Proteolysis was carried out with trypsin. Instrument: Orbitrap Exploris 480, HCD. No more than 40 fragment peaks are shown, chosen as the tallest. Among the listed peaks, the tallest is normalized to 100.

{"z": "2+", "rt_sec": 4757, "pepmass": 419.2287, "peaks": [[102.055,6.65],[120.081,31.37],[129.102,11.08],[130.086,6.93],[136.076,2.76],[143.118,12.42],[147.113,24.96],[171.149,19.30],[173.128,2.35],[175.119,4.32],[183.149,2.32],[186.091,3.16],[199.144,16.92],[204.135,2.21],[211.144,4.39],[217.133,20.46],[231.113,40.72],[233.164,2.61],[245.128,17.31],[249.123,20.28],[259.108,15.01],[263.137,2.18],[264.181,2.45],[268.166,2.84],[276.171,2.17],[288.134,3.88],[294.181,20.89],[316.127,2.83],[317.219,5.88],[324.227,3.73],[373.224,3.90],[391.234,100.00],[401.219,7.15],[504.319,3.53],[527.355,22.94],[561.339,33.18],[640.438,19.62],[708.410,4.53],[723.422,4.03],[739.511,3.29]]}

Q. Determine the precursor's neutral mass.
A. Neutral mass: 836.443 Da; formula: (m/z − 1.00728) × 2.

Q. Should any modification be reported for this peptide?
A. No modifications to list.

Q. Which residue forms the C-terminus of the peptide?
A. Lysine, symbol K.

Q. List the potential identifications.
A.
1) EFGLPFK, confident

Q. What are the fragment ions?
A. 102.055: a1+, 120.081: imm. F, 129.102: y1-H2O+, 130.086: y1-NH3+, 147.113: y1+, 183.149: int LP-CO, 211.144: int LP, 217.133: int PF-CO, 245.128: int PF, 249.123: a2+, 259.108: b2-H2O+, 268.166: int GLP, 276.171: y2-H2O+, 294.181: y2+, 316.127: b3-H2O+, 373.224: y3-H2O+, 391.234: y3+, 504.319: y4+, 561.339: y5+, 708.410: y6+
Probable co-eluting peptide: VVIPLLGK/2 at m/z 419.79, with 199.144: b2+, 204.135: y2+, 317.219: y3+, 527.355: y5+, 640.438: y6+, 739.511: y7+